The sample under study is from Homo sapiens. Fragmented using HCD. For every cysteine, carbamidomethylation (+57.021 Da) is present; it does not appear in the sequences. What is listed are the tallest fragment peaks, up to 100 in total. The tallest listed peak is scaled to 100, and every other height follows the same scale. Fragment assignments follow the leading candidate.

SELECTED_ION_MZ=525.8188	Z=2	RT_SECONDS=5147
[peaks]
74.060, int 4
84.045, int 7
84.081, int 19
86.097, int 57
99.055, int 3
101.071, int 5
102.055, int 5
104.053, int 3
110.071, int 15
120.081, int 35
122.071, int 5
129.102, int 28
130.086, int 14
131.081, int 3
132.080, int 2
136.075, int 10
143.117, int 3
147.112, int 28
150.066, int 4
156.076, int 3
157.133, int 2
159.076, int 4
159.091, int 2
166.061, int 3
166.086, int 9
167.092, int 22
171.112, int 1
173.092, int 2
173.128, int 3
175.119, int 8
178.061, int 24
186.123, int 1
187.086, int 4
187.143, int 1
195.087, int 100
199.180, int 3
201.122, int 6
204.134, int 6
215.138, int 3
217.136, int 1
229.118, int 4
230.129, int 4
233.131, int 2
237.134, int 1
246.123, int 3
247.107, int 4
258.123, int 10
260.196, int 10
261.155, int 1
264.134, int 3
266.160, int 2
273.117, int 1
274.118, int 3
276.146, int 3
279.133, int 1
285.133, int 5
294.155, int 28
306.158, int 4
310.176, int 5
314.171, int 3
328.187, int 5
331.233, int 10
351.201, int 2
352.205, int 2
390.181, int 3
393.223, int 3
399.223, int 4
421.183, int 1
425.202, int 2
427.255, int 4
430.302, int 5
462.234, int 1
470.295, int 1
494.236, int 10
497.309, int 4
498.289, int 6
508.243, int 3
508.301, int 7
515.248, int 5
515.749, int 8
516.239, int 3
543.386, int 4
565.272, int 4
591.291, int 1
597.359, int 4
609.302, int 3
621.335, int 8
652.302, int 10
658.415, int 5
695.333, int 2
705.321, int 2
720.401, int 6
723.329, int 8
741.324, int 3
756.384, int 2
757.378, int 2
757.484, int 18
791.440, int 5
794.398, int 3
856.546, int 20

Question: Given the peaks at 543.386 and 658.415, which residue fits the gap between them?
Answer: Peak-to-peak difference 115.029; matches aspartate (D), residue mass 115.027.

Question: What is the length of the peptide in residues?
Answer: A total of 10 residues.

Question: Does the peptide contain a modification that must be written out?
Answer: No.

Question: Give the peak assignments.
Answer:
Imm-K-NH3 84.081
Imm-L/I 86.097
Imm-H 110.071
y1-H2O 129.102
y1-NH3 130.086
VA-CO internal 143.117
y1 147.112
a2 167.092
VA internal 171.112
b2 195.087
DI-CO internal 201.122
DI internal 229.118
HV internal 237.134
y2 260.196
a3 266.160
b3-H2O 276.146
b3 294.155
VVD internal 314.171
VDI internal 328.187
y3 331.233
b4 393.223
DIVA internal 399.223
VVDI internal 427.255
y4 430.302
y9++ 497.309
y5 543.386
b6 621.335
y6 658.415
b7 720.401
y7 757.484
b8 791.440
y8 856.546

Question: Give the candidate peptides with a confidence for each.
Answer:
#1 GHVVDIVALK: secure

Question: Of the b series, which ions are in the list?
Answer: b2, b3, b4, b6, b7 and b8.

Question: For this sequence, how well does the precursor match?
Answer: The error is -0.3 ppm relative to the theoretical m/z of 525.8189.

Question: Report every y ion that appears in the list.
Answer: y1, y2, y3, y4, y5, y6, y7, y8 and y9.

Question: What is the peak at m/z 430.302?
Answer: For m/z 430.302, the assignment is y4: the last 4 residues (VALK), charge 1+.